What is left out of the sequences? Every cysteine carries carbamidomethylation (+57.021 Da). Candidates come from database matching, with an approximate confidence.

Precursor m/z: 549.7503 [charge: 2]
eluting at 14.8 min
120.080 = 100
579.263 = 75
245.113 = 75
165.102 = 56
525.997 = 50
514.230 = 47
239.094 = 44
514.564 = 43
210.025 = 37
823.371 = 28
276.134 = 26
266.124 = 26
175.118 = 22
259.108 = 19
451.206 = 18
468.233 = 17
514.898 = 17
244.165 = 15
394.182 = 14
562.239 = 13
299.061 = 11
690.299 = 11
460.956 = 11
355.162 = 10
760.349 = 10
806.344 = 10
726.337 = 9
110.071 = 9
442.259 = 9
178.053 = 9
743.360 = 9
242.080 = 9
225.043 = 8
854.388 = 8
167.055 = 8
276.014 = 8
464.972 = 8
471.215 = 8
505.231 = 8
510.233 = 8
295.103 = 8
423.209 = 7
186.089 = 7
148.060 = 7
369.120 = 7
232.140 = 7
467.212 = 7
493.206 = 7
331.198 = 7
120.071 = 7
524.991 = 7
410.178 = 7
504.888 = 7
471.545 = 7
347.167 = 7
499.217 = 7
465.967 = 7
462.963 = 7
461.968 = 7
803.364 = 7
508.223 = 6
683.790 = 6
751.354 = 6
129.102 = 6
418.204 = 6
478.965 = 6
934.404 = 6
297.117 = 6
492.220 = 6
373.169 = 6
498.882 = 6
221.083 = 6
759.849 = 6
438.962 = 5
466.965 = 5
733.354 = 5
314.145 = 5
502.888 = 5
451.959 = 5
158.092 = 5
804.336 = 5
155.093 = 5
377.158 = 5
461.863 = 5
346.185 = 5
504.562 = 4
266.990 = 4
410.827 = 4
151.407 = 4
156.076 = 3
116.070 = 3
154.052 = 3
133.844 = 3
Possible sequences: {"FQGQQHQPE": "98%"}
PTMs: none
Monoisotopic mass: 1097.4890 Da
Precursor mass error: -2.7 ppm
Intensity explained: 31%
Bonds covered: 5 of 8
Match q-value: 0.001
Neutral mass: 1097.486 Da
Stretches of unproven order: F1-Q2, G3-Q5
What each peak is: [(110.071, "Imm-H"), (120.080, "Imm-F"), (148.060, "y1"), (245.113, "y2"), (259.108, "b2-NH3"), (276.134, "b2"), (314.145, "internal QGQ"), (355.162, "y3-H2O"), (373.169, "y3"), (394.182, "internal QQH"), (451.206, "internal GQQH"), (467.212, "b8-H2O++"), (492.220, "y4-H2O"), (493.206, "y4-NH3"), (510.233, "y4"), (726.337, "b6"), (806.344, "y7-NH3"), (823.371, "y7"), (854.388, "b7"), (934.404, "b8-NH3")]

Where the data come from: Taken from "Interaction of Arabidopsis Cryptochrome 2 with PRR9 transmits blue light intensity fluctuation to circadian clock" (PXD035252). The sample material stems from Arabidopsis thaliana. The protease here was trypsin. Mass spectrometer: Orbitrap Fusion Lumos. Fragmentation method: HCD.